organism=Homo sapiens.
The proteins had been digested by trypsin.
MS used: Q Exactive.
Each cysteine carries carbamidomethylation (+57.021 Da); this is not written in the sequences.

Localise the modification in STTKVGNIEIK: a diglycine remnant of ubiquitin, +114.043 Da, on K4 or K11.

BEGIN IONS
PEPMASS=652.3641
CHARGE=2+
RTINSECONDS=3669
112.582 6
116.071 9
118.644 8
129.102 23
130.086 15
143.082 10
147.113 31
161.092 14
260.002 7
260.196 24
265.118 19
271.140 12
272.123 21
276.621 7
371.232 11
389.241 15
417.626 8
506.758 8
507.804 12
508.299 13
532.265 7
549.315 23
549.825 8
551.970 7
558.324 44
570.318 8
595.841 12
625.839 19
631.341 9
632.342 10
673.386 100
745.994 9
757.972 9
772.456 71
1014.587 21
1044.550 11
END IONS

It is on K4, making the peptide STTK[GG]VGNIEIK. A modification at K4 accounts for y1 at 147.113, y6 at 673.386 and y7 at 772.456, whereas one at K11 does not.

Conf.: 99%
Matched peaks:
| m/z | ion |
|---|---|
| 147.113 | y1 |
| 260.196 | y2 |
| 389.241 | y3 |
| 673.386 | y6 |
| 772.456 | y7 |
| 1014.587 | y8 |
| 507.804 | y8^2+ |
| 558.324 | y9^2+ |
| 532.265 | b4 |
| 631.341 | b5 |
| 1044.550 | b9 |
| 129.102 | y1-H2O |
| 130.086 | y1-NH3 |
| 371.232 | y3-H2O |
| 549.315 | y9-H2O^2+ |
| 272.123 | b3-H2O |
| 161.092 | a2 |
| 271.140 | int VGN |